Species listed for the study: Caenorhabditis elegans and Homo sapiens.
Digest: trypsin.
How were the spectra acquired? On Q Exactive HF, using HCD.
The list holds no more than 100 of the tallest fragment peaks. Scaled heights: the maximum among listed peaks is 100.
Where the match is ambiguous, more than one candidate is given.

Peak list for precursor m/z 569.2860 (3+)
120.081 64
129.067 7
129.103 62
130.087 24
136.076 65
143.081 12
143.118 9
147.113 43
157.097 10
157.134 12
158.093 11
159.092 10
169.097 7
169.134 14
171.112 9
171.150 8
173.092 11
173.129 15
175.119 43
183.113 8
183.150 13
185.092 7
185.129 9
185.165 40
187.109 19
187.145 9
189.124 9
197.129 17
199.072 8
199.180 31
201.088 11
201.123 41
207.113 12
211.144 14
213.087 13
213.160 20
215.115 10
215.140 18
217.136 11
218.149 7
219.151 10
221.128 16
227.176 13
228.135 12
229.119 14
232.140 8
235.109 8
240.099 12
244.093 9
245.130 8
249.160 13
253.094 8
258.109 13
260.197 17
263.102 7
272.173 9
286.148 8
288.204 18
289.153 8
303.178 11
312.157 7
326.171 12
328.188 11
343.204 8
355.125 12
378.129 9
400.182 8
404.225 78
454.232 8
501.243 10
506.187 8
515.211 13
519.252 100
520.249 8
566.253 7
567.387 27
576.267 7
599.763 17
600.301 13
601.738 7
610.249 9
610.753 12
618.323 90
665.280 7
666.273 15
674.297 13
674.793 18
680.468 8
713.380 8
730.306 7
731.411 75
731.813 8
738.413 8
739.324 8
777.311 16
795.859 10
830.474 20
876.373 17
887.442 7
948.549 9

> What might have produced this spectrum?
AAEQDFDVVLVDTAGR 0.99

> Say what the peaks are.
175.119 = y1; 232.140 = y2; 303.178 = y3; 404.225 = y4; 519.252 = y5; 618.323 = y6; 731.411 = y7; 830.474 = y8; 143.081 = b2; 400.182 = b4; 515.211 = b5; 777.311 = b7; 876.373 = b8; 158.093 = y1-NH3; 215.115 = y2-NH3; 286.148 = y3-NH3; 501.243 = y5-H2O; 328.188 = internal LVD; 378.129 = internal DFD; 506.187 = internal QDFD; 120.081 = immonium F

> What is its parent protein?
SRP54-type proteins GTP-binding domain-containing protein (CELE_F38A1.8, G4RYA5, Caenorhabditis elegans), residues 496 to 511.

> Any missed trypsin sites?
No.

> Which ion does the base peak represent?
The signal at m/z 519.252 is annotated y5: the last 5 residues (DTAGR), charge 1+.